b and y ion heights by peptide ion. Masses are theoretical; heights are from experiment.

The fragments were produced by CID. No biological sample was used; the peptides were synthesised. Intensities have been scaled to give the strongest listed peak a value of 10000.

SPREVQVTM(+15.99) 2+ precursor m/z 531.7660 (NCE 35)
166.053=2100 (y(1))
185.092=300 (b(2))
267.101=6699 (y(2))
341.193=200 (b(3))
366.169=2100 (y(3))
398.719=200 (b(7)²⁺)
449.243=1300 (b(8)²⁺)
470.236=200 (b(4))
488.250=100 (y(8)²⁺)
494.228=1600 (y(4))
569.304=2200 (b(5))
593.296=100 (y(5))
697.363=3601 (b(6))
722.339=200 (y(6))
796.431=10000 (b(7))
878.440=100 (y(7))
897.479=5898 (b(8))

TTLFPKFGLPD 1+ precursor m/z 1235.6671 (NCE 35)
401.203=200 (y(4))
676.366=100 (y(6))
688.403=200 (b(6))
773.419=3301 (y(7))
835.471=1700 (b(7))
892.493=700 (b(8))
920.488=900 (y(8))
1005.577=10000 (b(9))
1033.572=400 (y(9))
1102.630=400 (b(10))

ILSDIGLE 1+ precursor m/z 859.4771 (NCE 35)
318.166=100 (y(3))
429.234=2600 (b(4))
431.250=1000 (y(4))
542.318=3201 (b(5))
546.277=400 (y(5))
599.340=5298 (b(6))
633.309=1500 (y(6))
712.424=10000 (b(7))
746.393=300 (y(7))